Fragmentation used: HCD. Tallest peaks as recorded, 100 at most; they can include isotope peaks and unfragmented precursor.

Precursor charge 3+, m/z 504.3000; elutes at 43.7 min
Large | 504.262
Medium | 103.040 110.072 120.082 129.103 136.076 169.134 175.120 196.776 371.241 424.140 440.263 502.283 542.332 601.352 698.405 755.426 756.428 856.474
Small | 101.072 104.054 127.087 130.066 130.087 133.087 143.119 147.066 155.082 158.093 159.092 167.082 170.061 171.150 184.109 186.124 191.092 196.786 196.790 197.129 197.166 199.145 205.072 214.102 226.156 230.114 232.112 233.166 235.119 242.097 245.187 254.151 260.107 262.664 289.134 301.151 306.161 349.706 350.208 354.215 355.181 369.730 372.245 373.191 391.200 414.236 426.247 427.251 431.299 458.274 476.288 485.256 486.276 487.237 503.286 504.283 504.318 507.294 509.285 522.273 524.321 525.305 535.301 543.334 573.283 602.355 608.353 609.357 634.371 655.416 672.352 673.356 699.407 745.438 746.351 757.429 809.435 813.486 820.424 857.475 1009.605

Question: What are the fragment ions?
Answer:
mz,ion
175.120,y1 +R
371.241,y3 +PV
186.124,y3^2
502.283,y4 +M
601.352,y5 +V
698.405,y6 +P
349.706,y6^2
755.426,y7 +G
856.474,y8 +T
542.332,b5
655.416,b6 +L
813.486,b8 +TG
1009.605,b10 +PV
158.093,y1-NH3
354.215,y3-NH3
485.256,y4-NH3
524.321,b5-H2O
525.305,b5-NH3
262.664,b5-H2O^2
369.730,b7-H2O^2
254.151,int GPV
301.151,int ATQ
414.236,int LATQ
101.072,imm Q
104.054,imm M
350.208,y6^2 isotope
372.245,y3 isotope
503.286,y4 isotope
543.334,b5 isotope
602.355,y5 isotope
699.407,y6 isotope
756.428,y7 isotope
757.429,y7 2nd isotope
857.475,y8 isotope

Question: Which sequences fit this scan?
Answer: KLATQLTGPVMPVR
Confidence in the match: 99%

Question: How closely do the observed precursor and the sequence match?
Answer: theoretical_mz=504.2973; error=+5.3 ppm.